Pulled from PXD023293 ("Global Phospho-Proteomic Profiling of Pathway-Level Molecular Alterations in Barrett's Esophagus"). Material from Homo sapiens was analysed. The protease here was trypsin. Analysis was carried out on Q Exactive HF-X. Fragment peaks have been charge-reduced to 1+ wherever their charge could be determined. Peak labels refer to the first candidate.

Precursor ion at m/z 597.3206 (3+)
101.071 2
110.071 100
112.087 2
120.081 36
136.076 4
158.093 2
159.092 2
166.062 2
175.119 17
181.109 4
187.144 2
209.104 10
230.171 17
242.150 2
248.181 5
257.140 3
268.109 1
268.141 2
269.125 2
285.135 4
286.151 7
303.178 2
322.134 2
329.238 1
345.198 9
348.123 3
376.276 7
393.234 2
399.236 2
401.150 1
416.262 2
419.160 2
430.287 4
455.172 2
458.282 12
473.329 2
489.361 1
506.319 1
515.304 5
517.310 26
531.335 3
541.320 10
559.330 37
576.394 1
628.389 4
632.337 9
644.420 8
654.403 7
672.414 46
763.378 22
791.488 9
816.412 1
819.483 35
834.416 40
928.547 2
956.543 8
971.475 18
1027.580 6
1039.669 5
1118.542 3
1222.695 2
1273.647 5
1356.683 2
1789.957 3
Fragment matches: 101.071 imm. Q | 110.071 imm. H | 112.087 imm. R-17 | 120.081 imm. F | 158.093 y1-17 | 175.119 y1 | 181.109 internal HA-28 | 209.104 internal HA | 230.171 intact tag | 242.150 internal LQ | 257.140 internal FH-28 | 285.135 internal FH | 286.151 y2-17 | 303.178 y2 | 345.198 b1 | 348.123 internal MDT | 399.236 y3-17 | 416.262 y3 | 419.160 internal AMDT | 430.287 a2 | 455.172 internal HAMD | 458.282 b2 | 517.310 y4 | 531.335 a3 | 541.320 b3-18 | 559.330 b3 | 632.337 y5 | 644.420 a4 | 654.403 b4-18 | 672.414 b4 | 763.378 y6 | 791.488 a5 | 816.412 y7-18 | 819.483 b5 | 834.416 y7 | 928.547 a6 | 956.543 b6 | 971.475 y8 | 1027.580 b7 | 1118.542 y9 | 1273.647 b9 | 1356.683 b10-18 | 1789.957 p
Assignment: (+229.16)-DITLFHAMDTLQR 0.99
Modified residues: a TMT 6/10/11-plex tag on the N-terminus | Monoisotopic mass: 1788.9395 Da | Matched intensity: 91% | Bond coverage: 12 of 12 | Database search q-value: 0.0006 | Taxon: Homo sapiens | Order not shown by the fragments: none